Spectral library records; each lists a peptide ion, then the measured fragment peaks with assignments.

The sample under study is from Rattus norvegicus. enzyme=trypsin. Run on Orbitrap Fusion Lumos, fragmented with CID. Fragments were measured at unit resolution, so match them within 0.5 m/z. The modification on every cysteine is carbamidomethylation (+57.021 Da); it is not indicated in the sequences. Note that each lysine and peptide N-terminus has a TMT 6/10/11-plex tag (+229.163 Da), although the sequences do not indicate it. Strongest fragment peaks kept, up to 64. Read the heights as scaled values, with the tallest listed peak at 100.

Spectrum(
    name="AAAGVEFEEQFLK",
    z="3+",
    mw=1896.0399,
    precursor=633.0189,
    ions=[(704.9, 100, "b11^2"), (761.5, 59, "b12^2"), (376.2, 45, "y1"), (489.3, 36, "y2"), (567.3, 15, "b9^2"), (502.8, 13, "b8^2 or y6-H2O^2"), (615.0, 13), (623.9, 12), (728.3, 10, "b6"), (620.5, 6), (1004.6, 6), (599.3, 6, "b5"), (875.5, 5), (504.0, 5), (490.2, 5, "y2+i"), (375.2, 4), (690.9, 4), (596.9, 4), (387.2, 3), (438.4, 3), (618.4, 3, "y3-H2O"), (541.8, 3), (760.7, 3), (612.2, 3), (585.2, 3, "y7^2"), (582.9, 3), (705.9, 3), (753.0, 3), (606.3, 2), (622.1, 2), (663.1, 2), (583.8, 2), (696.5, 2), (377.1, 2, "y1+i"), (554.1, 2), (621.2, 2), (586.1, 2), (488.3, 2), (1005.5, 2), (447.3, 2, "y5^2"), (534.2, 2), (471.3, 2), (258.1, 2), (313.1, 2), (610.7, 2), (876.4, 2), (598.1, 2), (550.3, 2), (591.0, 2), (605.3, 2), (729.4, 2, "b6+i"), (609.8, 2), (259.0, 1), (614.0, 1), (695.7, 1), (553.1, 1), (499.1, 1), (627.1, 1), (527.4, 1), (230.1, 1), (516.3, 1), (617.6, 1), (248.1, 1), (581.8, 1)]
)
Estimated confidence: 99%